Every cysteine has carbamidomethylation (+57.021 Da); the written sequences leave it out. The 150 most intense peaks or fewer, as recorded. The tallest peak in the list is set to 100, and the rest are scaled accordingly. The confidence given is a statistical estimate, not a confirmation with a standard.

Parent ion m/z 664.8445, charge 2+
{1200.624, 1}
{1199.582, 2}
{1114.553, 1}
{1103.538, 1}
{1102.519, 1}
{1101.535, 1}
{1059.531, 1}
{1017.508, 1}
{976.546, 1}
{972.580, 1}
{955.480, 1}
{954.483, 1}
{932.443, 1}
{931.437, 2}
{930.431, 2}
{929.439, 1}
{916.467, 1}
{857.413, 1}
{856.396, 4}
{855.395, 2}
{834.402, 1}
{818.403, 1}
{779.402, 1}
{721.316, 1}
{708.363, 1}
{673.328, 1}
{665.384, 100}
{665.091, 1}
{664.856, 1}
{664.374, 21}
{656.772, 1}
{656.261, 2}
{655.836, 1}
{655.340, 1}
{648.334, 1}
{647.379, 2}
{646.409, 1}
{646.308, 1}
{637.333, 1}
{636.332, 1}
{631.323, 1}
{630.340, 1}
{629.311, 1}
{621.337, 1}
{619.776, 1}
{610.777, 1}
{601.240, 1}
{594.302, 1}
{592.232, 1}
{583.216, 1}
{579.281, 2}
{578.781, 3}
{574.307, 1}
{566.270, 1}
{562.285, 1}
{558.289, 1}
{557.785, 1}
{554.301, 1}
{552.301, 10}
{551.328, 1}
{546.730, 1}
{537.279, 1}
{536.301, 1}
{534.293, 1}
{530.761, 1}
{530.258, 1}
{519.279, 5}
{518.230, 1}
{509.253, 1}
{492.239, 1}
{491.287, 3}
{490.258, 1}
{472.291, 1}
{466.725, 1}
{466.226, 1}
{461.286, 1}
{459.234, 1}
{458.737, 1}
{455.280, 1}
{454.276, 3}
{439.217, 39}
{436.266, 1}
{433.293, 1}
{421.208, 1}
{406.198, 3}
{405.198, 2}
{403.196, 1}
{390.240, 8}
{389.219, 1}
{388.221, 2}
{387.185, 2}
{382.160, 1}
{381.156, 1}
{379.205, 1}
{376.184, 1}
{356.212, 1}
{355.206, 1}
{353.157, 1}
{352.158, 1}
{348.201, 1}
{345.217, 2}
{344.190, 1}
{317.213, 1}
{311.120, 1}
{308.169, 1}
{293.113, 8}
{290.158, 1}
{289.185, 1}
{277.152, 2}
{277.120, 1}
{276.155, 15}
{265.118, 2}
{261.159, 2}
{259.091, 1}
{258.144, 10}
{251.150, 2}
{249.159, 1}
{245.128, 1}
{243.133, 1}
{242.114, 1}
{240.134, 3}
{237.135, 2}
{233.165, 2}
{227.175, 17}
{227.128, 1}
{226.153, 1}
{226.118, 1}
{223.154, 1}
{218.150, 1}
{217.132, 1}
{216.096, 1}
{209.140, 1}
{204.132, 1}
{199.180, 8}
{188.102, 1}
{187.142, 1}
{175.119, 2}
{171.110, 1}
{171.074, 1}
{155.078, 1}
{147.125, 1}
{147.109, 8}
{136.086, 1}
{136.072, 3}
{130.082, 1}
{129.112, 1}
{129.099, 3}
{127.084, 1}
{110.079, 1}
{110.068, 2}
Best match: LTPTHASSPVYR (confidence 0.90)
Modified residues: none | Molecular formula: C59H93N17O18 | Intensity explained: 4% | Bond coverage: 8 of 11 | Protein: Sorting nexin (SNX33, A0AAA9TQM2) | Residues: 251-262 | Order not fixed by the main ion series: L1-T2, P9-Y11
Peaks accounted for:
110.068 Imm-H
129.112 Imm-R
175.119 y1
187.142 a2
458.737 y8++
459.234 y8++ isotope
509.253 y9++
534.293 y4
557.785 y10++
558.289 y10++ isotope
621.337 b6
708.363 b7
779.402 y7
916.467 y8
1017.508 y9
1114.553 y10

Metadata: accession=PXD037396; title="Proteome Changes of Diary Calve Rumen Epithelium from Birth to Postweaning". The sample analysed here came from Bos taurus. Conditions of this sample: strain: Holstein; material: rumen epithelium. The digestion used trypsin. For these measurements the instrument was Q Exactive HF and fragmentation was done by HCD.